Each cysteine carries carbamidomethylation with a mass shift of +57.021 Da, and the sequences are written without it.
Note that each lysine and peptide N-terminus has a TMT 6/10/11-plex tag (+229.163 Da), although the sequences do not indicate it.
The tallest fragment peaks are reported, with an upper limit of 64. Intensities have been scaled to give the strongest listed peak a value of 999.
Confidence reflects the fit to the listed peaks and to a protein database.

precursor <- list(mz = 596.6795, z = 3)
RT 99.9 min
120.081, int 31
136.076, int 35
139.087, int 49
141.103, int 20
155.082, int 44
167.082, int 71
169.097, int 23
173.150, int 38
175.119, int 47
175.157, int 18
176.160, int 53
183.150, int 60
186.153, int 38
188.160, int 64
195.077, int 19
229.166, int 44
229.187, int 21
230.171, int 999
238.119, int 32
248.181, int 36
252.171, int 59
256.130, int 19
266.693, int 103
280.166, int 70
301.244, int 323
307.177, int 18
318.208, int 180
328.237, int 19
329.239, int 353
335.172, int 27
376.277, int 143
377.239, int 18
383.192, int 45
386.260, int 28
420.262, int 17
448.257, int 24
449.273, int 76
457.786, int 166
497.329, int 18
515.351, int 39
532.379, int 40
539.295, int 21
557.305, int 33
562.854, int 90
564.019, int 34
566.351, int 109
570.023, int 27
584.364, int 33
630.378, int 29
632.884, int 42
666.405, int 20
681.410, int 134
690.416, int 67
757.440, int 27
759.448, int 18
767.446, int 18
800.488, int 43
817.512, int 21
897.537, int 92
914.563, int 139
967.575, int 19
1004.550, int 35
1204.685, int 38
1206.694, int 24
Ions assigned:
m/z 141.103: internal PA-CO
m/z 155.082: internal PG
m/z 169.097: internal PA
m/z 230.171: whole tag
m/z 266.693: y2^2+
m/z 301.244: a1
m/z 329.239: b1
m/z 376.277: y1
m/z 383.192: internal PGLD
m/z 449.273: y6-NH3^2+
m/z 457.786: y6^2+
m/z 497.329: b3
m/z 515.351: y2-NH3
m/z 532.379: y2
m/z 539.295: internal PGLDR
m/z 562.854: y8^2+
m/z 564.019: prec-H3PO4^3+
m/z 566.351: b4-H3PO4
m/z 630.378: y3-NH3
m/z 632.884: y10-H3PO4^2+
m/z 681.410: y11-H3PO4^2+
m/z 800.488: y5-NH3
m/z 817.512: y5
m/z 897.537: y6-NH3
m/z 914.563: y6
Candidate peptides: {"VPAS[Phospho]PLPGLDRK": "99%"}
Molecular formula: C72[13C]8H137N18[15N]2O23P; Mass error: +3.0 ppm; Bonds covered: 7 of 11; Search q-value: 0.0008

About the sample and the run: Sampled organism(s): Mus musculus. The study asks which phosphorylation sites in mouse cortical neurons depend on the kinase SLK. Cultured neurons were transduced with control or shRNA against Slk lentivirus (5 replicates each), TMT10plex-labelled, combined, phospho-enriched and fractionated, so each run holds all conditions mixed. Sample conditions: material: cultured cortical neurons; time: 14-15 days in vitro; medium: Basal Medium Eagle with B-27, FBS, glucose, L-glutamine; extract: phosphopeptide enrichment; mixed conditions: control vector (channels 126-128C) and Slk knockdown shRNA (channels 129N-131). Proteins were digested with trypsin. Fragment spectra were generated by HCD and measured on Q Exactive.